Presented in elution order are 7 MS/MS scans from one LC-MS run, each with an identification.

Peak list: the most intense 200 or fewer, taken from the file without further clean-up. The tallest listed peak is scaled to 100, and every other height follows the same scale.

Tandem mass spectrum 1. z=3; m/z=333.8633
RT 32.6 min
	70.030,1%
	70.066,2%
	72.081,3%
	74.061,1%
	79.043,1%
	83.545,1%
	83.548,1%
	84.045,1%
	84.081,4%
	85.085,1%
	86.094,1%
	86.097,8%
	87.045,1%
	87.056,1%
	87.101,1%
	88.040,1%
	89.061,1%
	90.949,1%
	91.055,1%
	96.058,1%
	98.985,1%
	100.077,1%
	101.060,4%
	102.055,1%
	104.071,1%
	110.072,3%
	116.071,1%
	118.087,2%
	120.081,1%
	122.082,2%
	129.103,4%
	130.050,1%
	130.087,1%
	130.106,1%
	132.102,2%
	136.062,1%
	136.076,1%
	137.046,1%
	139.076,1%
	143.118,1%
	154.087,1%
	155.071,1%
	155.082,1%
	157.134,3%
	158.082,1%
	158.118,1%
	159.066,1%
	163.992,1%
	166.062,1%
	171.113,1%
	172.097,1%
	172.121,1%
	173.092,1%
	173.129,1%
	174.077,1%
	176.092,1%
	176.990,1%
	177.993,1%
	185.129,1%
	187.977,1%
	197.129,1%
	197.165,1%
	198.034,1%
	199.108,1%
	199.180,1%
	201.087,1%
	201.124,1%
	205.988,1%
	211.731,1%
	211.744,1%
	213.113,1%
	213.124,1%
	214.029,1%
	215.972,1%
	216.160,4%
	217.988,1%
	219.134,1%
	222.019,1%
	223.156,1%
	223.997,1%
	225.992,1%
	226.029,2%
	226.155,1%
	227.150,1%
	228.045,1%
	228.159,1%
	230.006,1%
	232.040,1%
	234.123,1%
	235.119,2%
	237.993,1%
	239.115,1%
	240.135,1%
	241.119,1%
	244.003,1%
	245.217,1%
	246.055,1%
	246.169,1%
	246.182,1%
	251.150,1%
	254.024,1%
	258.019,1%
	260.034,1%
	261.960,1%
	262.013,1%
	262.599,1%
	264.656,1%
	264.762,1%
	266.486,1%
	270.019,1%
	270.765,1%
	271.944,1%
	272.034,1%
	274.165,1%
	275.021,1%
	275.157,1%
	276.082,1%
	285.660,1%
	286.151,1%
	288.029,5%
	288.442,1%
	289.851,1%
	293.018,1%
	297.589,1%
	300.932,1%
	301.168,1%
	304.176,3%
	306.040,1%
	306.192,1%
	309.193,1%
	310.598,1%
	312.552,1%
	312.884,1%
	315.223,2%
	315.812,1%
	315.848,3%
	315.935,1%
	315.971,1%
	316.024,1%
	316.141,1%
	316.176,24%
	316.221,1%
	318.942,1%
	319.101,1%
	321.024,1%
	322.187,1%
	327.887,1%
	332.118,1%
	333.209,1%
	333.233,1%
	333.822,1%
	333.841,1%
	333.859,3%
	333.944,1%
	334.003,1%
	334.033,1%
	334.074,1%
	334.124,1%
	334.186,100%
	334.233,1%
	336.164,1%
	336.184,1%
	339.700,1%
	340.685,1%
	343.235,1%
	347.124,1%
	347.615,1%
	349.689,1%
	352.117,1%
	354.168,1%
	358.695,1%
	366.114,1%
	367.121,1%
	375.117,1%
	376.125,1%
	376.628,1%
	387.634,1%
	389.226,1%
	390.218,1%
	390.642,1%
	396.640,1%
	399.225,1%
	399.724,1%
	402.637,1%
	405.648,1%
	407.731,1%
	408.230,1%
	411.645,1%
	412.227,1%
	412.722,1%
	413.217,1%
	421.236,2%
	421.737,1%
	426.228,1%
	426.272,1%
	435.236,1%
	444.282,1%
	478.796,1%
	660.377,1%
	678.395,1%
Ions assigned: 118.087 is y1 +V | 246.182 is y2 +K | 343.235 is y3 +P | 172.121 is y3 2+ | 444.282 is y4 +T | 678.395 is y6 +PH | 339.700 is y6 2+ | 408.230 is y7 2+ +H | 185.129 is b2 +AL | 322.187 is b3 +H | 100.077 is y1-H2O | 426.272 is y4-H2O | 660.377 is y6-H2O | 399.225 is y7-H2O 2+ | 304.176 is b3-H2O | 157.134 is a2 | 70.066 is immonium P | 72.081 is immonium V | 74.061 is immonium T | 84.081 is immonium K-NH3 | 86.097 is immonium L/I | 110.072 is immonium H | 85.085 is immonium K-NH3 M+1 | 87.101 is immonium L/I M+1 | 399.724 is y7-H2O 2+ M+1
Top candidate: ALHPHTPKV (fairly high)

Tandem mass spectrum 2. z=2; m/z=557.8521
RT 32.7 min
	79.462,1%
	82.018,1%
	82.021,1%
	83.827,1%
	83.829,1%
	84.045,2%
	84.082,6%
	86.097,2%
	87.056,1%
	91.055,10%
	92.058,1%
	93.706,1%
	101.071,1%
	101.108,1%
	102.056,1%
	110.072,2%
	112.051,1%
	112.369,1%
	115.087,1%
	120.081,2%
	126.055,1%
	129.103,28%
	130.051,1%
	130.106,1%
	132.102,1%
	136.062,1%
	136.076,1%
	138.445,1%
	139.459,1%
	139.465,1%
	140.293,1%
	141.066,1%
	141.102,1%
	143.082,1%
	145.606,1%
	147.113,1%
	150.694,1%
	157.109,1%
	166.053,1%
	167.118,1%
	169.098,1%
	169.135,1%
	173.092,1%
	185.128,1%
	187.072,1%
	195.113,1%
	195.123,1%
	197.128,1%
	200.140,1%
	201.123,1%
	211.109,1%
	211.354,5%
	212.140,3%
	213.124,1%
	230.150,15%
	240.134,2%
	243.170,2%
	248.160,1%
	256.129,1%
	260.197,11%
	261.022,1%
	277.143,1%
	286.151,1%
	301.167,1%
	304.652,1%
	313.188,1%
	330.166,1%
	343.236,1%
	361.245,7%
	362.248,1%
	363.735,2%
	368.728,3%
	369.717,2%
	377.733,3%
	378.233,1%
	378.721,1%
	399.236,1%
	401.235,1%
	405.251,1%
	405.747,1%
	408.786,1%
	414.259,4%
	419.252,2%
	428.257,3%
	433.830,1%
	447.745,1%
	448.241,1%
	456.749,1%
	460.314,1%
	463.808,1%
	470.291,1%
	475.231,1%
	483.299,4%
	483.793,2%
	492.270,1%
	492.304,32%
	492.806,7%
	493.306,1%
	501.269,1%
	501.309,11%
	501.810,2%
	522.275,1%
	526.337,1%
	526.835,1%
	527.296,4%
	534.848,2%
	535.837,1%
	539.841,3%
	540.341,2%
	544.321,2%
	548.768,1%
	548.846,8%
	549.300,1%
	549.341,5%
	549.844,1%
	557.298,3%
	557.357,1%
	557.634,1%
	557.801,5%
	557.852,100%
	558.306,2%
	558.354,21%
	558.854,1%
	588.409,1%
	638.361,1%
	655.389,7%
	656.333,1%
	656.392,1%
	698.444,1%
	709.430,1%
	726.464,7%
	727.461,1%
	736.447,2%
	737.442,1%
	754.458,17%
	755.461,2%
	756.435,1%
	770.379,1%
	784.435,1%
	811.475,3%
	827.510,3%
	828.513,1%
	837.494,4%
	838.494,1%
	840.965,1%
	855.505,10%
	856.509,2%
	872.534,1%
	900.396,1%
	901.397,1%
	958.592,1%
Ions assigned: 132.102 is y1 +L | 260.197 is y2 +K | 361.245 is y3 +T | 460.314 is y4 +V | 588.409 is y5 +K | 958.592 is y8 +EIQ | 286.151 is b2 +RE | 399.236 is b3 +I | 527.296 is b4 +Q | 655.389 is b5 +K | 754.458 is b6 +V | 377.733 is b6 2+ | 855.505 is b7 +T | 428.257 is b7 2+ | 492.304 is b8 2+ +K | 243.170 is y2-NH3 | 343.236 is y3-H2O | 638.361 is b5-NH3 | 736.447 is b6-H2O | 368.728 is b6-H2O 2+ | 837.494 is b7-H2O | 419.252 is b7-H2O 2+ | 483.299 is b8-H2O 2+ | 483.793 is b8-NH3 2+ | 726.464 is a6 | 827.510 is a7 | 548.846 is prec-H2O 2+ | 549.341 is prec-NH3 2+ | 557.852 is prec 2+ | 201.123 is VT internal | 212.140 is TK-H2O internal | 230.150 is TK internal | 84.045 is immonium E-H2O | 84.082 is immonium K-NH3 | 86.097 is immonium L/I | 101.071 is immonium Q | 101.108 is immonium K | 102.056 is immonium E | 362.248 is y3 M+1 | 378.233 is b6 2+ M+1 | 492.806 is b8 2+ M+1 | 493.306 is b8 2+ M+2 | 549.844 is prec-NH3 2+ M+1 | 558.354 is prec 2+ M+1 | 558.854 is prec 2+ M+2 | 656.392 is b5 M+1 | 727.461 is a6 M+1 | 755.461 is b6 M+1 | 828.513 is a7 M+1 | 838.494 is b7-H2O M+1 | 856.509 is b7 M+1
Top candidate: REIQKVTKL (high)

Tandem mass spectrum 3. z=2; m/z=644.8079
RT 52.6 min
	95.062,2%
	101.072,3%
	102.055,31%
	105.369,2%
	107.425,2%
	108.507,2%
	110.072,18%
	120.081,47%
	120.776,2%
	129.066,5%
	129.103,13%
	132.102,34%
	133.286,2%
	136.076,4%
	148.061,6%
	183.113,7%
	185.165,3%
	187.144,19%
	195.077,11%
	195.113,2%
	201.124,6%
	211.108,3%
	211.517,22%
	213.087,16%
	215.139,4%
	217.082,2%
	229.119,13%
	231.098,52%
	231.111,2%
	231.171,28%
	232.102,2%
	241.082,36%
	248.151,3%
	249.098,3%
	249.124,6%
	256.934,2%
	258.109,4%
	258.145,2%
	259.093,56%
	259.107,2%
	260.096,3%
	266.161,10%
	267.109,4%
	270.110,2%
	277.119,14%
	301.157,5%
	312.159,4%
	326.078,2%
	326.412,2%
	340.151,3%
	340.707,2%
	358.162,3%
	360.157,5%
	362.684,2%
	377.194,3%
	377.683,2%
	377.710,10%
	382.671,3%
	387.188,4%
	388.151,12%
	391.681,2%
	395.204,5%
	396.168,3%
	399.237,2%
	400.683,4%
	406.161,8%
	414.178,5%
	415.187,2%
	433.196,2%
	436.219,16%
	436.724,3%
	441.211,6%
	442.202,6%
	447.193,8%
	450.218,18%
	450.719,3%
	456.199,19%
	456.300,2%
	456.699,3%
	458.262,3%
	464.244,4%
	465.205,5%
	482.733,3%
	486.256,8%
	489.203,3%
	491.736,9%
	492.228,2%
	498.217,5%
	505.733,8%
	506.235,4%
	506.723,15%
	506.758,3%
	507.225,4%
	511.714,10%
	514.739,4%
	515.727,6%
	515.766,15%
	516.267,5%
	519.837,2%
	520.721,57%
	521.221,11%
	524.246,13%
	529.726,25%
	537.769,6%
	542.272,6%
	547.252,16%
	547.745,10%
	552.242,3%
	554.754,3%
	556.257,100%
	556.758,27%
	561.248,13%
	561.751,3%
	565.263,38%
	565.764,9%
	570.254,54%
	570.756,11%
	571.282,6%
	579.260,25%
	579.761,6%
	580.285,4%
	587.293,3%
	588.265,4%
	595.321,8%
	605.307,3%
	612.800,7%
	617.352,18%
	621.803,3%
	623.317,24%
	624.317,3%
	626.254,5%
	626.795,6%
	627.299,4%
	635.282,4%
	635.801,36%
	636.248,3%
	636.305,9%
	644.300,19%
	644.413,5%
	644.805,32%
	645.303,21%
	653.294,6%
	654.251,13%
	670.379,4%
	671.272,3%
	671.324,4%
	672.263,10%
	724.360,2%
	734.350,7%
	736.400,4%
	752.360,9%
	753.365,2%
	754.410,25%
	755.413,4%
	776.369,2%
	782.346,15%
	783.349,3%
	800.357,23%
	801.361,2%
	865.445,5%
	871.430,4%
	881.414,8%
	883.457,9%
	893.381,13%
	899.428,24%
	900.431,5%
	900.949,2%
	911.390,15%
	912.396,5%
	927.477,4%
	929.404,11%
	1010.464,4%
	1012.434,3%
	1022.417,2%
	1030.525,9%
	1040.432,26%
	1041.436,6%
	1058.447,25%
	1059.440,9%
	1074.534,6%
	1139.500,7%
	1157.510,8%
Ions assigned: 132.102 is y1 +L | 231.171 is y2 +V | 617.352 is y5 +KEE | 754.410 is y6 +H | 377.710 is y6 2+ | 883.457 is y7 +E | 1030.525 is y8 +F | 515.766 is y8 2+ | 580.285 is y9 2+ +E | 259.093 is b2 +EE | 406.161 is b3 +F | 672.263 is b5 +EH | 800.357 is b6 +K | 400.683 is b6 2+ | 929.404 is b7 +E | 465.205 is b7 2+ | 1058.447 is b8 +E | 529.726 is b8 2+ | 1157.510 is b9 +V | 579.260 is b9 2+ | 736.400 is y6-H2O | 865.445 is y7-H2O | 506.758 is y8-H2O 2+ | 571.282 is y9-H2O 2+ | 241.082 is b2-H2O | 388.151 is b3-H2O | 654.251 is b5-H2O | 782.346 is b6-H2O | 391.681 is b6-H2O 2+ | 911.390 is b7-H2O | 456.199 is b7-H2O 2+ | 1040.432 is b8-H2O | 520.721 is b8-H2O 2+ | 1139.500 is b9-H2O | 570.254 is b9-H2O 2+ | 102.055 is a1 | 231.098 is a2 | 635.801 is prec-H2O 2+ | 644.805 is prec 2+ | 201.124 is EV-CO internal | 211.108 is EV-H2O internal | 229.119 is EV internal | 249.098 is EH-H2O internal | 249.124 is EF-CO internal | 258.145 is KE internal | 259.107 is EF-H2O internal | 266.161 is HK internal | 267.109 is EH internal | 277.119 is EF internal | 340.151 is EEV-H2O internal | 358.162 is EEV internal | 377.194 is EHK-H2O internal | 387.188 is KEE internal | 395.204 is EHK internal | 396.168 is FEH-H2O internal | 414.178 is FEH internal | 486.256 is KEEV internal | 524.246 is EHKE internal | 542.272 is FEHK internal | 110.072 is immonium H | 120.081 is immonium F | 232.102 is a2 M+1 | 260.096 is b2 M+1 | 456.699 is b7-H2O 2+ M+1 | 516.267 is y8 2+ M+1 | 521.221 is b8-H2O 2+ M+1 | 570.756 is b9-H2O 2+ M+1 | 579.761 is b9 2+ M+1 | 636.305 is prec-H2O 2+ M+1 | 645.303 is prec 2+ M+1 | 755.413 is y6 M+1 | 783.349 is b6-H2O M+1 | 801.361 is b6 M+1 | 912.396 is b7-H2O M+1 | 1041.436 is b8-H2O M+1
Top candidate: EEFEHKEEVL (high)

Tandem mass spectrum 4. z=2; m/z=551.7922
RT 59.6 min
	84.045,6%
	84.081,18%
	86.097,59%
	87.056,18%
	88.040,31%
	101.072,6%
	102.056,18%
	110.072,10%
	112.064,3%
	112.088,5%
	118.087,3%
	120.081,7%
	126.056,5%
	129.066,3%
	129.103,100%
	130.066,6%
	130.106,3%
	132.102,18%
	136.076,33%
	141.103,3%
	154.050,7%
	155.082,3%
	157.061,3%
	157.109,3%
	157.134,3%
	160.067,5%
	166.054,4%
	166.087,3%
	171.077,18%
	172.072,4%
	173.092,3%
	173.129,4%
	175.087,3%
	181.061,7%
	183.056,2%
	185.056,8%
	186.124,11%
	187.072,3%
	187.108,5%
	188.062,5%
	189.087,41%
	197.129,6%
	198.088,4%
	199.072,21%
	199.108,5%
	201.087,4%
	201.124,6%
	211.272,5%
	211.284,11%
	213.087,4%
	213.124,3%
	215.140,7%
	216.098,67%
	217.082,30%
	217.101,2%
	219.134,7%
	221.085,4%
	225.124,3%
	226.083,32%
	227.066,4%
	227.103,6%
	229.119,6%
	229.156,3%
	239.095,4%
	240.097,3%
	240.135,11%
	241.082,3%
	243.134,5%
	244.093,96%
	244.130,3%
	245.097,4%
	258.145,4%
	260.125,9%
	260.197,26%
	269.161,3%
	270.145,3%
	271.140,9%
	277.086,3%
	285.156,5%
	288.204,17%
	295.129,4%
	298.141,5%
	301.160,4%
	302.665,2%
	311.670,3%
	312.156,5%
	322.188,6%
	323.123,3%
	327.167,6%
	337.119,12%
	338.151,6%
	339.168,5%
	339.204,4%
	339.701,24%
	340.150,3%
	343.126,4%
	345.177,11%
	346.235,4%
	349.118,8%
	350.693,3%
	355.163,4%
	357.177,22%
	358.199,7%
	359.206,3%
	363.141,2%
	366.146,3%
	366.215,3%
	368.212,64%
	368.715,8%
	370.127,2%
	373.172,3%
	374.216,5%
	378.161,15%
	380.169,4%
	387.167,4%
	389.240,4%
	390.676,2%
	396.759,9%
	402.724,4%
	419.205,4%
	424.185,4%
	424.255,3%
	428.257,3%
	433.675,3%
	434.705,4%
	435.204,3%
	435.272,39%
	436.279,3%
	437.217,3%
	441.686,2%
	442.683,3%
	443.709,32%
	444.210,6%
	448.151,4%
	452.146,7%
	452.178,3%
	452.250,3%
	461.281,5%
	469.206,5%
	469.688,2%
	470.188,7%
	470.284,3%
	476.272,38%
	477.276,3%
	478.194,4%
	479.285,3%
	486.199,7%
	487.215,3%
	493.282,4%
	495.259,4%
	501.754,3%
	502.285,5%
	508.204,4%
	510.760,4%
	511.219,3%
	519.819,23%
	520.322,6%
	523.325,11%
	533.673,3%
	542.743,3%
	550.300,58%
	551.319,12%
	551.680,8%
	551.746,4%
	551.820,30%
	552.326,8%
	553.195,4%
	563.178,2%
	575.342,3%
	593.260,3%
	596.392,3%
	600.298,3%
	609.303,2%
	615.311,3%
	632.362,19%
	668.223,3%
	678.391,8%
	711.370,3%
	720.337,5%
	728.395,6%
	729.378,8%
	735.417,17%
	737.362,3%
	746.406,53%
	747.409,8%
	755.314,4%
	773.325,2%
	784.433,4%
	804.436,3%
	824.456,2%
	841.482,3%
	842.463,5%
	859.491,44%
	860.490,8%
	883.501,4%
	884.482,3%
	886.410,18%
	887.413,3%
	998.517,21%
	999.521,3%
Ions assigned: 132.102 is y1 +L | 260.197 is y2 +K | 389.240 is y3 +E | 476.272 is y4 +S | 575.342 is y5 +V | 632.362 is y6 +G | 746.406 is y7 +N | 859.491 is y8 +I | 244.093 is b2 +NE | 357.177 is b3 +I | 728.395 is y7-H2O | 729.378 is y7-NH3 | 841.482 is y8-H2O | 842.463 is y8-NH3 | 226.083 is b2-H2O | 227.066 is b2-NH3 | 339.168 is b3-H2O | 340.150 is b3-NH3 | 511.219 is b5-NH3 | 609.303 is b6-H2O | 87.056 is a1 | 216.098 is a2 | 244.130 is GVS internal | 271.140 is NGV internal | 285.156 is ING internal | 327.167 is SEK-H2O internal | 345.177 is SEK internal | 373.172 is GVSE internal | 84.045 is immonium E-H2O | 84.081 is immonium K-NH3 | 86.097 is immonium L/I | 102.056 is immonium E | 217.101 is a2 M+1 | 245.097 is b2 M+1 | 477.276 is y4 M+1 | 747.409 is y7 M+1 | 860.490 is y8 M+1
Top candidate: NEINGVSEKL (high)

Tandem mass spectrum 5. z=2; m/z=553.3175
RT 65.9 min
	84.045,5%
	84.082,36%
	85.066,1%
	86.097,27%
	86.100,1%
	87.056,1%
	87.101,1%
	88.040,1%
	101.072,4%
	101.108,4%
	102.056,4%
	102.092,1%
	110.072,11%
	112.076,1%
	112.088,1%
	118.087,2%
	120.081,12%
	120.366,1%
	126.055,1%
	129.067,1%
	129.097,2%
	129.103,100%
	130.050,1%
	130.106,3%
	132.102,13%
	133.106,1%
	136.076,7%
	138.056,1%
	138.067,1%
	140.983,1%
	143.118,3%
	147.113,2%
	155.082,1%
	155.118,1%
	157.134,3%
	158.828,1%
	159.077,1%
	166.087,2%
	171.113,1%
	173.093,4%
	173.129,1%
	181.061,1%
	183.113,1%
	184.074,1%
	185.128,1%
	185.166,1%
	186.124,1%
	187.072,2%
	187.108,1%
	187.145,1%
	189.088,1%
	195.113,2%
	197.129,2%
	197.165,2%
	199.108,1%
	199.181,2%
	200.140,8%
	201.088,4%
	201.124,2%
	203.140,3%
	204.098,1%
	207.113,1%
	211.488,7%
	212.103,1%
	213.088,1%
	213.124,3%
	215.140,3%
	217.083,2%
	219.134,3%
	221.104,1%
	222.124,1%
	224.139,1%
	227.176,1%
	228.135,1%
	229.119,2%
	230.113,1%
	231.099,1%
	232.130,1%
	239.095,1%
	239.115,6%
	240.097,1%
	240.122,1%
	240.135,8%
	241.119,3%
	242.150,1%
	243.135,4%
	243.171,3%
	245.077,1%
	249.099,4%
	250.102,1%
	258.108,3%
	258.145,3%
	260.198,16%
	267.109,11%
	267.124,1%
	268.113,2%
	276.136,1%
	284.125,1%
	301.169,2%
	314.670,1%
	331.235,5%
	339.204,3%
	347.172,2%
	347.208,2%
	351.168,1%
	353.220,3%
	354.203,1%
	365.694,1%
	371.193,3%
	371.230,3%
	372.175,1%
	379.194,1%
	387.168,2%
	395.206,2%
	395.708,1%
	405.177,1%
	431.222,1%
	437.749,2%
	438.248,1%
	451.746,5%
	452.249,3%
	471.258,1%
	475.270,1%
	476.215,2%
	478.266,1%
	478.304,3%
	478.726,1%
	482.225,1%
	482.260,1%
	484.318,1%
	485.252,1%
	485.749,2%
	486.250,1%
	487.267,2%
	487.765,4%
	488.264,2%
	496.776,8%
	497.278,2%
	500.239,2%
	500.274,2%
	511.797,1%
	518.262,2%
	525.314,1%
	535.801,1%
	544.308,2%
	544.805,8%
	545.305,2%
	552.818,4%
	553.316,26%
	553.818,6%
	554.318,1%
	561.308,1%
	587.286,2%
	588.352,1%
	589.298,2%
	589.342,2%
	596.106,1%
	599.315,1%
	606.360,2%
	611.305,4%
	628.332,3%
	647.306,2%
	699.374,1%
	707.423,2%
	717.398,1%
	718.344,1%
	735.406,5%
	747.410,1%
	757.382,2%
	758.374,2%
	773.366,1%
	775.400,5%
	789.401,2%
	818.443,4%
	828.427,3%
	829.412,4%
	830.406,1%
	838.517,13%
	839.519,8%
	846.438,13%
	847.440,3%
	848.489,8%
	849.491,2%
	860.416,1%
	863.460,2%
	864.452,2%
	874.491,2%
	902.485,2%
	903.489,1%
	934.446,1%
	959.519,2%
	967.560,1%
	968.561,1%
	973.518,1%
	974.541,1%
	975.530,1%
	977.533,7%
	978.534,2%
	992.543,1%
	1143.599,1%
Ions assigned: 132.102 is y1 +L | 260.198 is y2 +K | 331.235 is y3 +A | 478.304 is y4 +F | 606.360 is y5 +Q | 735.406 is y6 +E | 848.489 is y7 +L | 977.533 is y8 +E | 258.145 is b2 +KE | 371.230 is b3 +L | 500.274 is b4 +E | 628.332 is b5 +Q | 314.670 is b5 2+ | 775.400 is b6 +F | 846.438 is b7 +A | 974.541 is b8 +K | 487.765 is b8 2+ | 243.171 is y2-NH3 | 717.398 is y6-H2O | 959.519 is y8-H2O | 240.135 is b2-H2O | 241.119 is b2-NH3 | 353.220 is b3-H2O | 354.203 is b3-NH3 | 482.260 is b4-H2O | 611.305 is b5-NH3 | 757.382 is b6-H2O | 758.374 is b6-NH3 | 828.427 is b7-H2O | 829.412 is b7-NH3 | 101.108 is a1 | 747.410 is a6 | 818.443 is a7 | 544.308 is prec-H2O 2+ | 544.805 is prec-NH3 2+ | 553.316 is prec 2+ | 347.172 is QFA internal | 347.208 is FAK internal | 371.193 is LEQ internal | 372.175 is ELE internal | 387.168 is EQF-H2O internal | 405.177 is EQF internal | 475.270 is QFAK internal | 476.215 is EQFA internal | 500.239 is ELEQ internal | 518.262 is LEQF internal | 84.045 is immonium E-H2O | 84.082 is immonium K-NH3 | 86.097 is immonium L/I | 101.072 is immonium Q | 102.056 is immonium E | 120.081 is immonium F | 87.101 is immonium L/I M+1 | 133.106 is y1 M+1 | 488.264 is b8 2+ M+1 | 545.305 is prec-NH3 2+ M+1 | 553.818 is prec 2+ M+1 | 554.318 is prec 2+ M+2 | 847.440 is b7 M+1 | 849.491 is y7 M+1 | 978.534 is y8 M+1
Top candidate: KELEQFAKL (high)

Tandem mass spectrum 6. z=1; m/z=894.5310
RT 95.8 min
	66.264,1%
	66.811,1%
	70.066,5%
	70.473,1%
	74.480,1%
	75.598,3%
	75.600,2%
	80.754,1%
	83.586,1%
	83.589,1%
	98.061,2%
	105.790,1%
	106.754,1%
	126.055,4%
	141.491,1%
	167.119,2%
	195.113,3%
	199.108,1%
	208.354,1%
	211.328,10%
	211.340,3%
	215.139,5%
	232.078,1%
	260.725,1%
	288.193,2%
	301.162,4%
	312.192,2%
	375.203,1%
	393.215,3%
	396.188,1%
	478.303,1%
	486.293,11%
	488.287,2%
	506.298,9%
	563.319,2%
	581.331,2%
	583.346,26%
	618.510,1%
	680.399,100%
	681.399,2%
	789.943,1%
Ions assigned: 288.193 is y3 +LGV | 486.293 is y5 +PT | 583.346 is y6 +P | 680.399 is y7 +P | 215.139 is b2 +TI | 312.192 is b3 +P | 506.298 is b5 +PP | 488.287 is b5-H2O | 478.303 is a5 | 167.119 is PP-CO internal | 195.113 is PP internal | 199.108 is PT internal | 393.215 is PPPT internal | 563.319 is PPPTLG internal | 70.066 is immonium P | 681.399 is y7 M+1
Top candidate: TIPPPTLGV (fairly high)

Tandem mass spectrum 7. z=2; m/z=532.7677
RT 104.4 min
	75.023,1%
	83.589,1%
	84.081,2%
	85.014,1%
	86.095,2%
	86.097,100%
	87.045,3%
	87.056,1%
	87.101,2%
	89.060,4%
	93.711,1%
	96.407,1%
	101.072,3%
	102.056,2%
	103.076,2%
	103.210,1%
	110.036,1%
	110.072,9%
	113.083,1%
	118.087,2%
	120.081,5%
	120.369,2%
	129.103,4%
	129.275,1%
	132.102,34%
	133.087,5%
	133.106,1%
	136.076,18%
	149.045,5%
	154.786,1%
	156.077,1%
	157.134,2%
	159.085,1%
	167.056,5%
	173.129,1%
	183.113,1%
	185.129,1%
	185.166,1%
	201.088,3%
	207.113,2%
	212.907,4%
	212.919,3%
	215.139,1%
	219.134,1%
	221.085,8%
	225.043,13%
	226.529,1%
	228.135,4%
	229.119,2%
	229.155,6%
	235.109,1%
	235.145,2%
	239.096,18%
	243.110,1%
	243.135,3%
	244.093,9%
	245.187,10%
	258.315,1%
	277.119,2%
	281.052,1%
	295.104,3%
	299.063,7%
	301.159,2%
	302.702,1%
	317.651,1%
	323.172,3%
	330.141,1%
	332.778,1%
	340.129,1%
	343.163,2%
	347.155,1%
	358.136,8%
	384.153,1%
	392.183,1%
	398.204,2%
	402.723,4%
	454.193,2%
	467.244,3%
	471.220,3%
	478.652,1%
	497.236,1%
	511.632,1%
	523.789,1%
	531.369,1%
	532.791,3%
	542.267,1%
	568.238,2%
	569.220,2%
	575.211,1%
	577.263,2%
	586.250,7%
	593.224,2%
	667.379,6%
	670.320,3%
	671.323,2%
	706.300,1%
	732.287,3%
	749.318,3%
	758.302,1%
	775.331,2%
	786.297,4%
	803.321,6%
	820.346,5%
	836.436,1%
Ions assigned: 132.102 is y1 +L | 245.187 is y2 +I | 244.093 is b2 +NE | 358.136 is b3 +N | 471.220 is b4 +L | 586.250 is b5 +D | 749.318 is b6 +Y | 820.346 is b7 +A | 340.129 is b3-H2O | 454.193 is b4-NH3 | 568.238 is b5-H2O | 569.220 is b5-NH3 | 732.287 is b6-NH3 | 803.321 is b7-NH3 | 87.056 is a1 | 330.141 is a3 | 157.134 is AI-CO internal | 185.129 is AI internal | 207.113 is YA-CO internal | 228.135 is NL internal | 229.119 is LD internal | 235.109 is YA internal | 343.163 is NLD internal | 392.183 is LDY internal | 86.097 is immonium L/I | 102.056 is immonium E | 136.076 is immonium Y | 87.101 is immonium L/I M+1 | 133.106 is y1 M+1
Top candidate: NENLDYAIL (high)

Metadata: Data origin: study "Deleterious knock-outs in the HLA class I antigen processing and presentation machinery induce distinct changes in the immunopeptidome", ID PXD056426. Biological source: Homo sapiens. Sample conditions: strain: HAP1; material: cultured cells; extract: HLA class I immunopeptides (W6/32 immunoprecipitation). No protease was added before measurement. Recorded with HCD fragmentation (instrument: Q Exactive HF).